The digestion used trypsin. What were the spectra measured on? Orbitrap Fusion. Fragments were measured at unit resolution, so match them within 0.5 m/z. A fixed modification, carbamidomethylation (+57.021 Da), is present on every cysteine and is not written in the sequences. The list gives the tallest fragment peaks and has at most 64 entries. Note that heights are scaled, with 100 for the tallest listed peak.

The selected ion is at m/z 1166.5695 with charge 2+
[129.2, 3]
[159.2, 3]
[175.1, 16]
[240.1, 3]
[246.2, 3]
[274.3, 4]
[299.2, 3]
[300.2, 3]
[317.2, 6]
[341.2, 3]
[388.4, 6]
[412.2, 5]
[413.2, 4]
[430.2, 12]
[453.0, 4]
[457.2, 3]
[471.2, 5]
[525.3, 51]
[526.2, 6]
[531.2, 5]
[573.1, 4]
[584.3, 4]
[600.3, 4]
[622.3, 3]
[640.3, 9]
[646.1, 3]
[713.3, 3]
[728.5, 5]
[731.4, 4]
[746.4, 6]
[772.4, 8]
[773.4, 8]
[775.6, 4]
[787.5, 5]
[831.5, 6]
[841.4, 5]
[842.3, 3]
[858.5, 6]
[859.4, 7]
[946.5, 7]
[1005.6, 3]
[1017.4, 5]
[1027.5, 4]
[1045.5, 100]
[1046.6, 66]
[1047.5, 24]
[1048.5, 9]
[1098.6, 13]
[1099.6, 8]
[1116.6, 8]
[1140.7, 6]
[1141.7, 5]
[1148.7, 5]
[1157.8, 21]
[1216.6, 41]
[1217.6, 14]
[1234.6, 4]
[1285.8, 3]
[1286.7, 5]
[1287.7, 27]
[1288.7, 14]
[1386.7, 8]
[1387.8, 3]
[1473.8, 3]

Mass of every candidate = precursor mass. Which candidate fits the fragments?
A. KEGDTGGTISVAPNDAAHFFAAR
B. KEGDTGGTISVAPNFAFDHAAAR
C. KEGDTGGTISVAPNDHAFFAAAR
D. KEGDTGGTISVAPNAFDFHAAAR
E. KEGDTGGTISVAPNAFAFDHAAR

Candidate B: KEGDTGGTISVAPNFAFDHAAAR.

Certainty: 0.99
Fragment matches: 175.1 is y(1), 240.1 is b(2)-H2O, 246.2 is y(2), 299.2 is y(3)-H2O, 317.2 is y(3), 388.4 is y(4), 412.2 is b(4)-H2O, 430.2 is b(4), 525.3 is y(5), 526.2 is y(5) M+1, 531.2 is b(5), 622.3 is y(6)-H2O, 640.3 is y(6), 746.4 is b(8), 787.5 is y(7), 831.5 is a(9), 858.5 is y(8), 859.4 is b(9), 946.5 is b(10), 1005.6 is y(9), 1027.5 is b(11)-H2O, 1045.5 is b(11), 1046.6 is b(11) M+1, 1098.6 is b(12)-H2O, 1116.6 is b(12), 1157.8 is parent-H2O++, 1216.6 is y(11), 1217.6 is y(11) M+1, 1287.7 is y(12), 1288.7 is y(12) M+1, 1386.7 is y(13), 1387.8 is y(13) M+1, 1473.8 is y(14)